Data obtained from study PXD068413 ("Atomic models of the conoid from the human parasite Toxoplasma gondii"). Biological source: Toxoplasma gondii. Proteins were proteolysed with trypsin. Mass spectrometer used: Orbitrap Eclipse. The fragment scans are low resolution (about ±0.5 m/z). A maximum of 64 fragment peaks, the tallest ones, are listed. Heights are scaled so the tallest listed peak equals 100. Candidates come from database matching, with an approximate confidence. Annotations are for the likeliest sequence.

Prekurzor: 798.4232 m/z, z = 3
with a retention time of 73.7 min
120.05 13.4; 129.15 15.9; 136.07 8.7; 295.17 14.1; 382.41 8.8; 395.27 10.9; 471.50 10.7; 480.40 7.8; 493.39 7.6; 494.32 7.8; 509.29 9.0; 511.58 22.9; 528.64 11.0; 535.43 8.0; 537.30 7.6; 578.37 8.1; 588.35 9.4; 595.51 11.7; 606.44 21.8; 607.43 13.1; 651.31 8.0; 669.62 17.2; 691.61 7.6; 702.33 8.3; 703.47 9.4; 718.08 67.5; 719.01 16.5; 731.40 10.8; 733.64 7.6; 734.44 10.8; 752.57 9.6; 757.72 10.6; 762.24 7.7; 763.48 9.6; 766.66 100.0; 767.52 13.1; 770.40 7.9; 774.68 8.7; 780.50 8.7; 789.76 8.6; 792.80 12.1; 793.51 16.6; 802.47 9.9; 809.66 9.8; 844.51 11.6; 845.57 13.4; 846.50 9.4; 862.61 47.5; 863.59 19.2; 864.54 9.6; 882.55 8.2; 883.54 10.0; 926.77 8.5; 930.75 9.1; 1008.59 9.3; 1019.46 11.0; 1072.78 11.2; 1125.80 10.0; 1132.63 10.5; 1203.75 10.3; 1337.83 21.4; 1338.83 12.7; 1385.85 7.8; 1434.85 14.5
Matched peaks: 766.66 = y13^2 | 718.08 = y12^2 | 862.61 = b9 | 1337.83 = y11 | 863.59 = b9 M+1 | 669.62 = y11^2 | 129.15 = b2^2 or y1-H2O | 1434.85 = y12 | 845.57 = b9-NH3 | 120.05 = Imm-F | 1338.83 = y11 M+1 | 792.80 = precursor-H2O^3 | 595.51 = b6 | 844.51 = b9-H2O | 395.27 = y3 | 757.72 = y13-H2O^2 | 1125.80 = y9 | 883.54 = y7 | 752.57 = y6-NH3 | 846.50 = b9-NH3 M+1 | 578.37 = b6-NH3 | 480.40 = b10^2 | 494.32 = y4
Leading candidate: KQPPSGPVAPPPN[Deamidated]EINFQVFTK
Conf.: leaning, 75%
Other contenders: KQPPSGPVAPPPNEINFQ[Deamidated]VFTK, doubtful, 10%
Source protein: Myosin regulatory light chain, putative (TGME49_315780, A0A125YT29) | Measured neutral mass: 2392.248 Da